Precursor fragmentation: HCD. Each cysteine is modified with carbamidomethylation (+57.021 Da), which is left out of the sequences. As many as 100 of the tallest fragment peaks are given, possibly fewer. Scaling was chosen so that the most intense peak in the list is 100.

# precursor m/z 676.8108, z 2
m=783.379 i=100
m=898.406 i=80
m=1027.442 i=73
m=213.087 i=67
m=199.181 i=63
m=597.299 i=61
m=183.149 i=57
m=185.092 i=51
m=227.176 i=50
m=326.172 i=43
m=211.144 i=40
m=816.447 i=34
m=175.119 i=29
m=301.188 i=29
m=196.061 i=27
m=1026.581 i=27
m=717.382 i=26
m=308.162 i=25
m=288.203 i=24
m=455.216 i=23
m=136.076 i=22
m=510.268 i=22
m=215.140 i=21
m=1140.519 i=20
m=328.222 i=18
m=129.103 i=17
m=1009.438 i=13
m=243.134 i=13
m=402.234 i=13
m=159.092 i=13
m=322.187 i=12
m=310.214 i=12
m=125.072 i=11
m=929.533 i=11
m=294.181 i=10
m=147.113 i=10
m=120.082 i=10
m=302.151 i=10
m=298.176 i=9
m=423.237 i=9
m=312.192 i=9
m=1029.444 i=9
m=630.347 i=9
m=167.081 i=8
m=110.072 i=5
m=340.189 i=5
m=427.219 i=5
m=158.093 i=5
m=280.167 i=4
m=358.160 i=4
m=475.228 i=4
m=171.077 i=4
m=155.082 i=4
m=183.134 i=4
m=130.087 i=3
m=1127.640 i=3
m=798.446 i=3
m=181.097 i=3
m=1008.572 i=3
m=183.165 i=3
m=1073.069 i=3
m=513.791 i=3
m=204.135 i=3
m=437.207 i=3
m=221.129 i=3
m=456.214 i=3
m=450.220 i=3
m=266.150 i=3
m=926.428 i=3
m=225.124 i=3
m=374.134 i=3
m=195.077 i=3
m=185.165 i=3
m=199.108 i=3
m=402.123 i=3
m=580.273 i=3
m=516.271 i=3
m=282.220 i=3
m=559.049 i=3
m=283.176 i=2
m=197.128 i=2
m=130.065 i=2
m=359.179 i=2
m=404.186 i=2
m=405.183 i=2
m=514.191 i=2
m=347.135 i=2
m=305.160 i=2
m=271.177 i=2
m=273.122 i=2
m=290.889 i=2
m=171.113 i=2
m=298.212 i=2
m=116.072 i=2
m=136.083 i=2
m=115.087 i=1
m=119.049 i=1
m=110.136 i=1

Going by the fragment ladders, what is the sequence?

The precursor is at m/z 676.8108, its charge is 2+, and its neutral mass is 1351.607 Da.

Series: y; read from: C-terminus; start: water plus a proton (19.018):
y1 175.119: +156.101 = R
y2 322.187: +147.068 = F
y3 423.237: +101.050 = T
y4 510.268: +87.031 = S
y5 597.299: +87.031 = S
y6 783.379: +186.080 = W
y7 898.406: +115.027 = D
y8 1027.442: +129.036 = E
Remainder from the last y ion to MH+: 325.17 = an unread stretch

Reading the b ions from the N-terminus, with a proton (1.007) as the start:
b2 213.087: +212.080 = a gap that may be D + P (this step gives no order)
b3 326.172: +113.085 = L/I
b4 455.216: +129.044 = E

The steps fix <gap 212.080>LEDWSSTFR, where a mass stands for residues that they leave open. L = Leu or Ile.

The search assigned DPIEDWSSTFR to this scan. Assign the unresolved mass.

212.080 = DP (calculated 212.080)
The whole peptide comes to 1351.604 Da, against 1351.607 measured.

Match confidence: almost certain, 99%
Peak annotations:
120.08: imm. F
158.09: y1-NH3
159.09: imm. W
175.12: y1
183.15: internal PI-CO
185.09: a2
195.08: b2-H2O
211.14: internal PI
213.09: b2
215.14: internal IE-CO
225.12: internal IE-H2O
243.13: internal IE
298.18: a3
305.16: y2-NH3
308.16: b3-H2O
322.19: y2
326.17: b3
340.19: internal PIE
358.16: internal IED
423.24: y3
427.22: a4
437.21: b4-H2O
455.22: b4
510.27: y4
580.27: y5-NH3
597.30: y5
783.38: y6
898.41: y7
1009.44: y8-H2O
1027.44: y8